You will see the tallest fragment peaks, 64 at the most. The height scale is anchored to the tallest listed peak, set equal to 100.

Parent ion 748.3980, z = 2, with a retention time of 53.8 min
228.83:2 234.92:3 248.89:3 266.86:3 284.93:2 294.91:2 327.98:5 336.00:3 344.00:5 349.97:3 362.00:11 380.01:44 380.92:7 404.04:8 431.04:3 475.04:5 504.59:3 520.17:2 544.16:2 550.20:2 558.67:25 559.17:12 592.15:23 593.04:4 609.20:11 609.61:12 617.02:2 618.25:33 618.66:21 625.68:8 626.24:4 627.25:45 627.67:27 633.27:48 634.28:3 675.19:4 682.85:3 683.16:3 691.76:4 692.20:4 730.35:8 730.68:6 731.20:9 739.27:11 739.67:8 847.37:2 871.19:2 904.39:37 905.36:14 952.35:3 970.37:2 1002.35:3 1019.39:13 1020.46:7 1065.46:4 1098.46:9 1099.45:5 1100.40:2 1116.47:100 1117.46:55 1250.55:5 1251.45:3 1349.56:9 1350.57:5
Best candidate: IEHPN[Deamidated]GVGFLNAVK
Probability: 0.98
Modifications: deamidation on N5 | Calculated mass: 1494.7831 Da | Backbone bonds with an ion: 10 of 13 | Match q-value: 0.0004 | Observed mass: 1494.781 Da
Ions assigned: 431.04 (y4) | 544.16 (y5) | 847.37 (y8) | 904.39 (y9) | 1019.39 (y10) | 1116.47 (y11) | 558.67 (y11^2+) | 627.25 (y12^2+) | 691.76 (y13^2+) | 380.01 (b3) | 592.15 (b5) | 952.35 (b9) | 1065.46 (b10) | 1250.55 (b12) | 625.68 (b12^2+) | 1349.56 (b13) | 1002.35 (y10-NH3) | 1098.46 (y11-H2O) | 362.00 (b3-H2O) | 731.20 (b7-NH3) | 730.35 (y7-H2O or b7-H2O) | 739.27 (parent-H2O^2+) | 380.92 (b3 13C) | 593.04 (b5 13C) | 905.36 (y9 13C) | 1020.46 (y10 13C) | 1117.46 (y11 13C) | 1251.45 (b12 13C) | 1350.57 (b13 13C)

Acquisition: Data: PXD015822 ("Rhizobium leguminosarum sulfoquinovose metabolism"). Sample: Rhizobium cf. leguminosarum. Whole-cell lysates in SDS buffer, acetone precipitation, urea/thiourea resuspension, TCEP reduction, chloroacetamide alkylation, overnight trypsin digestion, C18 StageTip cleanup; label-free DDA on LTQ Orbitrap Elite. Sample conditions: material: whole cell lysate; treatment: sulfoquinovose. Enzyme: trypsin. Spectra were acquired by CID fragmentation; the instrument was LTQ Orbitrap Elite. Expect fragment mass errors of up to 0.5 m/z.